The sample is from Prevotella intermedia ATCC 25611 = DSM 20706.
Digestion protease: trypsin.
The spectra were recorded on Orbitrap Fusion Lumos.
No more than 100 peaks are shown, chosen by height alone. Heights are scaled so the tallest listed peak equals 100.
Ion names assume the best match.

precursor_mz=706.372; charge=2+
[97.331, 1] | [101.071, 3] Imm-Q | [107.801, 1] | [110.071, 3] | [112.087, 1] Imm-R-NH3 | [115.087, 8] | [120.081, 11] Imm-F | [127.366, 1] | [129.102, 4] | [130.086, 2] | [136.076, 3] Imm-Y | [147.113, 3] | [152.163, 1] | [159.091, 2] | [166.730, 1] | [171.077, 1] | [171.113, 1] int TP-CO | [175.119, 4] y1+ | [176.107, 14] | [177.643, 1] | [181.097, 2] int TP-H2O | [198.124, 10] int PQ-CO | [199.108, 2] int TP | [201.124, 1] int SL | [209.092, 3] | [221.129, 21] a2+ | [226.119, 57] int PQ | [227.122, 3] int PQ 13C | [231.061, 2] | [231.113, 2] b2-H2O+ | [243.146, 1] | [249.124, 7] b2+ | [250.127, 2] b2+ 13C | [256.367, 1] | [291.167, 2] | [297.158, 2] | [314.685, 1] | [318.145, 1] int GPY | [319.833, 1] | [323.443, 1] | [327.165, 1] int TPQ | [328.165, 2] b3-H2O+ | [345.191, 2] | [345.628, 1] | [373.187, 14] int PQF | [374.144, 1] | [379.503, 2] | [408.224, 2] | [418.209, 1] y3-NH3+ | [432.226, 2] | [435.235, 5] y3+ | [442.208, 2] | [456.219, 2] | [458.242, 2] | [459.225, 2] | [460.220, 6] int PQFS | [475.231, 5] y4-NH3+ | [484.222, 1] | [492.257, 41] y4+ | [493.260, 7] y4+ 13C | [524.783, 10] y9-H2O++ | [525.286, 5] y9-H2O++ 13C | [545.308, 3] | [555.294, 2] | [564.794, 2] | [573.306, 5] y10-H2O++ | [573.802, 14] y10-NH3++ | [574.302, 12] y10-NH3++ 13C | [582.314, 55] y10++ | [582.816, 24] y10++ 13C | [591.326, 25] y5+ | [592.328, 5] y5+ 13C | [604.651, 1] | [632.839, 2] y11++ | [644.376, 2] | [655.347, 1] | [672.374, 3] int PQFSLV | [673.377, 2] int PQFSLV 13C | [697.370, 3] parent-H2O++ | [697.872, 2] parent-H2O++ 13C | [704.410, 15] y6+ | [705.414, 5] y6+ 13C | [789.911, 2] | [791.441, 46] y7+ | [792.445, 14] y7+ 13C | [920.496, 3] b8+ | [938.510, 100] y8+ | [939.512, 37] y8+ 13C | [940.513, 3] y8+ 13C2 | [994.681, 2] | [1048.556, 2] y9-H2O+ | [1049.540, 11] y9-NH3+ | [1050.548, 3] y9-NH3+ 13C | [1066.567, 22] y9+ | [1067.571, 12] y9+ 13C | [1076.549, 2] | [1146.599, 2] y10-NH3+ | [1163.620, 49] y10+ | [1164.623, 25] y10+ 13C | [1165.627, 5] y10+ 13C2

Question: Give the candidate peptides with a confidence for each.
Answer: FTPQFSLVGPYR (confidence 99%)

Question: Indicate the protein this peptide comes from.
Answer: Peptidase M6 (CTM46_07925, A0A2D3LL59), residues 195 to 206; it is shared, with other genes numbering 13.

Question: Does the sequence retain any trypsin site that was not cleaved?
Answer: None.

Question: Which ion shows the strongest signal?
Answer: m/z 938.510 is y8+: the last 8 residues (FSLVGPYR), charge 1+.

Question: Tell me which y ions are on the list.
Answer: y1, y3, y4, y5, y6, y7, y8, y9, y10 and y11.